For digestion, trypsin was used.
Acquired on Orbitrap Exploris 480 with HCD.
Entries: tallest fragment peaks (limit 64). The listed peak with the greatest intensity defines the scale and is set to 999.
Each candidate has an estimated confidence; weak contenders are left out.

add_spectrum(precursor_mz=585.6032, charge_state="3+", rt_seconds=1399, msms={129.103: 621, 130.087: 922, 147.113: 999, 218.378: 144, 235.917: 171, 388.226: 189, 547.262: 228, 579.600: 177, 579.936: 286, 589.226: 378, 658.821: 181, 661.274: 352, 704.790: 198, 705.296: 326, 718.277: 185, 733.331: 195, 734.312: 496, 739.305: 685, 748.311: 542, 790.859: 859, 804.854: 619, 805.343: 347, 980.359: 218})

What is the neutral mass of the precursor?
With 1.00728 as the proton mass, (m/z − 1.00728) × 3 = 1753.788 Da.

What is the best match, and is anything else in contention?
- DRDSDEFDRGQSSLK (prob. 0.99)

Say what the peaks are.
  147.113 y1
  388.226 y7++
  547.262 y14+++
  589.226 b5
  718.277 b6
  980.359 b8
  661.274 b11++
  704.790 b12++
  748.311 b13++
  804.854 b14++
  129.103 y1-H2O
  130.087 y1-NH3
  733.331 y13-H2O++
  739.305 b13-H2O++
  579.600 precursor-H2O+++
  579.936 precursor-NH3+++
  705.296 b12++ isotope